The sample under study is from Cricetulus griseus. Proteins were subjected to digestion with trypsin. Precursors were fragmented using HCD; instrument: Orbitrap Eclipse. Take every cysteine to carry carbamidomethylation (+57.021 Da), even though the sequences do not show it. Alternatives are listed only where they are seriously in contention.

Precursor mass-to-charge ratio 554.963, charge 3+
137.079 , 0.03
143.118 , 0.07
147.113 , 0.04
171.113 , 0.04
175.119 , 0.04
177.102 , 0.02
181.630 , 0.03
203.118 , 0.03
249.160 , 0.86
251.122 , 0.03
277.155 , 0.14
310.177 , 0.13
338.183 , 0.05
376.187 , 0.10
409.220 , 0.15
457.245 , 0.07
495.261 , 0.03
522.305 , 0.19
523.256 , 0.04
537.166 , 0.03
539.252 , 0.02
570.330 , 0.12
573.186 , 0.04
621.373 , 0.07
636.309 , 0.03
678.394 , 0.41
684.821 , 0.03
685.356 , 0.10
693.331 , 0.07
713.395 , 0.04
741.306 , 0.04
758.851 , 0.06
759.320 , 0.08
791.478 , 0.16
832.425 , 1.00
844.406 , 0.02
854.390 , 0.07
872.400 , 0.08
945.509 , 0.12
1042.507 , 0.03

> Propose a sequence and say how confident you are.
GLGTDEDAIIGVLAYR
Estimated probability: 0.99
Lower-ranked matches: none in contention

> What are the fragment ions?
143.12 a2; 171.11 b2; 175.12 y1; 338.18 y2; 409.22 y3; 522.31 y4; 621.37 y5; 678.39 y6; 741.31 b8-H2O; 759.32 b8; 791.48 y7; 844.41 a9; 854.39 b9-H2O; 872.40 b9; 1042.51 b11
Another precursor seems to contribute: YIFDLFYK (2+), giving 147.11 y1; 277.16 b2; 310.18 y2; 457.25 y3; 539.25 b4; 570.33 y4; 685.36 y5; 832.43 y6; 945.51 y7